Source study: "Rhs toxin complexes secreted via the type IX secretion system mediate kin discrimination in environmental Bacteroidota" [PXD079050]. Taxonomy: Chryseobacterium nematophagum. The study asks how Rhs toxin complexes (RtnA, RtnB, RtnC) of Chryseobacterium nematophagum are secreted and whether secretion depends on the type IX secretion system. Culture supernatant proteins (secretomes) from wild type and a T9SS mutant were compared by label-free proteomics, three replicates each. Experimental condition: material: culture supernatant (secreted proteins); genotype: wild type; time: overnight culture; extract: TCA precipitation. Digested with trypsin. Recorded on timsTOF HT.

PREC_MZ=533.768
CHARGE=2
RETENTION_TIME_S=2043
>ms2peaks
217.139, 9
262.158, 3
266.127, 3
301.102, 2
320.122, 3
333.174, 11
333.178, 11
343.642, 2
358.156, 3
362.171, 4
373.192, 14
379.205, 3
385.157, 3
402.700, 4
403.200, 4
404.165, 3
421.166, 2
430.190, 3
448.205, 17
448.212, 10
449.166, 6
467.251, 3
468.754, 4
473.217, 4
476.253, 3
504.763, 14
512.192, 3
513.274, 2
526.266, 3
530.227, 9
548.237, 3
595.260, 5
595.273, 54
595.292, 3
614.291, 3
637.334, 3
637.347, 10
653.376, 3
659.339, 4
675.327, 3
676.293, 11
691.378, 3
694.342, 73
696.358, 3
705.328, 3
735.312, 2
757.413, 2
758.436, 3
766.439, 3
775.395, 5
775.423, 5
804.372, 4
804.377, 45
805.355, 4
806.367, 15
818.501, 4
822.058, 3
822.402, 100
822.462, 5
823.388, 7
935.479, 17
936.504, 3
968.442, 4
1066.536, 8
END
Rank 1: MIQVFDGEK
Confidence in the match: secure, 99%
Formula: C47H75N11O15S
Matched intensity: 54%
Bonds covered: 6 of 8
Observed mass: 1065.521 Da
Order taken from the database: G7-K9
Labelled peaks: 333.18 (y3+), 448.21 (y4+), 595.27 (y5+), 694.34 (y6+), 822.40 (y7+), 935.48 (y8+), 373.19 (b3+), 430.19 (y4-H2O+), 402.70 (y7-H2O++), 217.14 (a2+), 320.12 (internal FDG), 362.17 (internal VFD), 449.17 (internal FDGE), 403.20 (y7-H2O++ isotope)